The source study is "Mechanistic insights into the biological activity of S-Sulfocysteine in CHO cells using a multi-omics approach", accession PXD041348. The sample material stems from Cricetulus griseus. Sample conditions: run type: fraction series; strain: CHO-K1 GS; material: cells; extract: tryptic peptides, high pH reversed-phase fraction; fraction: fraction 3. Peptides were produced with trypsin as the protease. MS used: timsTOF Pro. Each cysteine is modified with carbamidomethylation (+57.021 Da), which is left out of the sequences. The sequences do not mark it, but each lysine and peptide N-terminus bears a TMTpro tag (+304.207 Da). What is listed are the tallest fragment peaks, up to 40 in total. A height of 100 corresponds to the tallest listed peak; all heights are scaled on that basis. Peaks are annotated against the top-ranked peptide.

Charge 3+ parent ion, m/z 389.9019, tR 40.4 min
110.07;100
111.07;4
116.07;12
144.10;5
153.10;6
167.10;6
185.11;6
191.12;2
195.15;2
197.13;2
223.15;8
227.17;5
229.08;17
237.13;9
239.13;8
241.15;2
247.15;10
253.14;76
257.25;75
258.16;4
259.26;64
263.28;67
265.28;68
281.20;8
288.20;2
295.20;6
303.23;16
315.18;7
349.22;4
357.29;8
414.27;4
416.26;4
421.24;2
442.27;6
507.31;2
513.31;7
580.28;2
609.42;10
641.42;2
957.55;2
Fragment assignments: 288.20 = y2, 416.26 = y3, 513.31 = y4, 442.27 = b1, 414.27 = a1, 110.07 = Imm-H
Best hit: HNVPQIR [probable]
Elemental formula: C45[13C]7H87N15[15N]2O13 | Monoisotopic mass: 1166.6845 Da | Share of listed intensity explained: 19%